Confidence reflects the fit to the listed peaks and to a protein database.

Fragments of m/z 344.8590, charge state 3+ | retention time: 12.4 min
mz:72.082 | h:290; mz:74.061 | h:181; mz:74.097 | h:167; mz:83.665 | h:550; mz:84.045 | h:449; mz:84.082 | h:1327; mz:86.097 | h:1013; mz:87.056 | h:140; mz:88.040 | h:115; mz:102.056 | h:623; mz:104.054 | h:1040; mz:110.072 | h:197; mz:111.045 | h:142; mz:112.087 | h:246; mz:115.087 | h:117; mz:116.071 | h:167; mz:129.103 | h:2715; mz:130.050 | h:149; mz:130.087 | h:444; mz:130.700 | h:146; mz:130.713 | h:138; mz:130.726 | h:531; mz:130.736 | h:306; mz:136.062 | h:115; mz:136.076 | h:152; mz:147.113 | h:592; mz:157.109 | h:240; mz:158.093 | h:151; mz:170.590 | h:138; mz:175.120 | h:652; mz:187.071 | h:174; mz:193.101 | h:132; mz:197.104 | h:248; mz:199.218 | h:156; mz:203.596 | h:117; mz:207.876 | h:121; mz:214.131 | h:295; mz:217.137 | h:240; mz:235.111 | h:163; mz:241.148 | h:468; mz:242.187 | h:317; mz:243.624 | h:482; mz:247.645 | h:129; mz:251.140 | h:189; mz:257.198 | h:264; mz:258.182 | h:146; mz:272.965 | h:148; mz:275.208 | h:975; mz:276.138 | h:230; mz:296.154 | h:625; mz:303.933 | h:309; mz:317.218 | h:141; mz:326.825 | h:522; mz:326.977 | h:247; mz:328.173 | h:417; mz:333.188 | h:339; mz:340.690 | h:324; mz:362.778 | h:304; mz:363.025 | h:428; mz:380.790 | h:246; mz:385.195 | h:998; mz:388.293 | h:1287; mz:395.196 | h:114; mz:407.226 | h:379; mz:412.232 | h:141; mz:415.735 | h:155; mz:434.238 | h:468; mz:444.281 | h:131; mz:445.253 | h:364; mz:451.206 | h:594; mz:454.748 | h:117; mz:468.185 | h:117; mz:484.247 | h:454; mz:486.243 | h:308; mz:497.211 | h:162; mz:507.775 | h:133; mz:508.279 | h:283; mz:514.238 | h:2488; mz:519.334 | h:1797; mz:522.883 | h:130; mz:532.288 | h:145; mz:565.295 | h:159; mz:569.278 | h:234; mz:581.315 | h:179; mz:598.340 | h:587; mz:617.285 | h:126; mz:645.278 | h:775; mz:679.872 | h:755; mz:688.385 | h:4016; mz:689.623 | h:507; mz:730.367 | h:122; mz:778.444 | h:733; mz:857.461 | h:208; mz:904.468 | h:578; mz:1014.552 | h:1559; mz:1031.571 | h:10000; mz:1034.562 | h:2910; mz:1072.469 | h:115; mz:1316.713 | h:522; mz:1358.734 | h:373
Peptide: GRNGEMIKK
Probability: 99%
Competing matches: -
PTMs: none
Molecular formula: C42H77N15O13S
Precursor error: +0.6 ppm
Explained intensity: 33%
Cleavages seen: 7 of 8
Stretches of unproven order: G1-R2
Peak assignments: 147.113 y1; 74.061 y1 2+; 275.208 y2; 388.293 y3; 519.334 y4; 214.131 b2; 328.173 b3; 385.195 b4; 193.101 b4 2+; 514.238 b5; 645.278 b6; 129.103 y1-H2O; 130.087 y1-NH3; 257.198 y2-H2O; 258.182 y2-NH3; 197.104 b2-NH3; 497.211 b5-NH3; 486.243 a5; 617.285 a6; 84.045 immonium E-H2O; 84.082 immonium K-NH3; 86.097 immonium L/I; 87.056 immonium N; 102.056 immonium E; 104.054 immonium M; 112.087 immonium R-NH3

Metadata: Origin (species): Homo sapiens. A protease was not used on the sample before the peptides were measured. Instrument: Q Exactive HF.